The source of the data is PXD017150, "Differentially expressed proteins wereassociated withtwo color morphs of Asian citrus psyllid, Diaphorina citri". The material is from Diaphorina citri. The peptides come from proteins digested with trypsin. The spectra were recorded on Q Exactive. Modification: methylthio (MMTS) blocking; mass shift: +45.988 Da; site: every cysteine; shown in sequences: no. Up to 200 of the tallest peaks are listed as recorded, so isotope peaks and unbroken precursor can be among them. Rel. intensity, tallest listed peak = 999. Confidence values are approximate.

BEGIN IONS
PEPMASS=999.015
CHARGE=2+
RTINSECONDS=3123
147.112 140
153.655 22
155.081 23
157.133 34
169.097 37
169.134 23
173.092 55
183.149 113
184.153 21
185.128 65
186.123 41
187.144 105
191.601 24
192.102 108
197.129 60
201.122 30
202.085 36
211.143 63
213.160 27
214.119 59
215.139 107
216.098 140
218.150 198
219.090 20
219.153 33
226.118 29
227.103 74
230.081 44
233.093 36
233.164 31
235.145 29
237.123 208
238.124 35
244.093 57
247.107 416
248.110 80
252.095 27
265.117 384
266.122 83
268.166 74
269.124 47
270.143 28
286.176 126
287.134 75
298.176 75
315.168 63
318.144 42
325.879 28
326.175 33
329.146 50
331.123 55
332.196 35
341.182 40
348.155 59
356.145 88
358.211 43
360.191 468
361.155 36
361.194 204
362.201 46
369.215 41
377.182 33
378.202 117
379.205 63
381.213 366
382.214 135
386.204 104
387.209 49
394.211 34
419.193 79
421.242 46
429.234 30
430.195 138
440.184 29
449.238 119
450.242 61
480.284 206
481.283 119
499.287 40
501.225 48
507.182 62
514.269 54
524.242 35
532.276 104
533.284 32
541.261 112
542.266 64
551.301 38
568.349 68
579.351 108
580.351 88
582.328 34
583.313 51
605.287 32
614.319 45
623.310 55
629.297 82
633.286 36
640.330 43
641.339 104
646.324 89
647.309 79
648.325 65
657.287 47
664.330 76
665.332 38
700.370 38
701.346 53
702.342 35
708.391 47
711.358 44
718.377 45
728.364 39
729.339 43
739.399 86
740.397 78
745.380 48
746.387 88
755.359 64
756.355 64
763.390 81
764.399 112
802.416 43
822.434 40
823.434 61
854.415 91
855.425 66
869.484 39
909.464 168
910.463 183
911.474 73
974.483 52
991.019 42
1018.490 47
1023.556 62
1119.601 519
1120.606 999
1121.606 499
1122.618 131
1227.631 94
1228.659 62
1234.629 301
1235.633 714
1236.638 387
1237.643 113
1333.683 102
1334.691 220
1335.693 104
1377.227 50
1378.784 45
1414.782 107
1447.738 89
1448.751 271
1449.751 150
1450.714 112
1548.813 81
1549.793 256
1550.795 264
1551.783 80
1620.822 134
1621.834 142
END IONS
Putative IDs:
- YTIATNVDPISNEVVYAK	0.99
Modified residues: none; Calculated monoisotopic mass: 1996.0153 Da; Matched intensity: 41%; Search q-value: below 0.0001; From protein: Ervatamin-C-like (LOC103515421, A0A1S3DBH8); Taxon: Diaphorina citri; Neutral mass: 1996.015 Da
Annotation: 147.11 -> y1 | 218.15 -> y2 | 381.21 -> y3 | 480.28 -> y4 | 579.35 -> y5 | 708.39 -> y6 | 822.43 -> y7 | 909.46 -> y8 | 1119.60 -> y10 | 1234.63 -> y11 | 1447.74 -> y13 | 265.12 -> b2 | 378.20 -> b3 | 449.24 -> b4 | 664.33 -> b6 | 763.39 -> b7 | 201.12 -> y2-17 | 551.30 -> y10-18^2+ | 247.11 -> b2-18 | 360.19 -> b3-18 | 532.28 -> b5-18 | 646.32 -> b6-18 | 647.31 -> b6-17 | 745.38 -> b7-18 | 237.12 -> a2 | 421.24 -> a4 | 268.17 -> TIA-18 internal | 269.12 -> ATN-18 internal | 286.18 -> TIA internal | 287.13 -> ATN internal | 298.18 -> PIS internal | 315.17 -> TNV internal | 329.15 -> NVD internal | 331.12 -> SNE internal | 386.20 -> ATNV internal | 430.20 -> TNVD internal | 541.26 -> PISNE internal | 640.33 -> PISNEV internal | 219.15 -> y2 isotope | 238.12 -> a2 isotope | 248.11 -> b2-18 isotope | 266.12 -> b2 isotope | 361.19 -> b3-18 isotope | 362.20 -> b3-18 2nd isotope | 379.21 -> b3 isotope | 382.21 -> y3 isotope | 387.21 -> ATNV internal isotope | 450.24 -> b4 isotope | 481.28 -> y4 isotope | 533.28 -> b5-18 isotope | 542.27 -> PISNE internal isotope | 665.33 -> b6 isotope | 910.46 -> y8 isotope | 911.47 -> y8 2nd isotope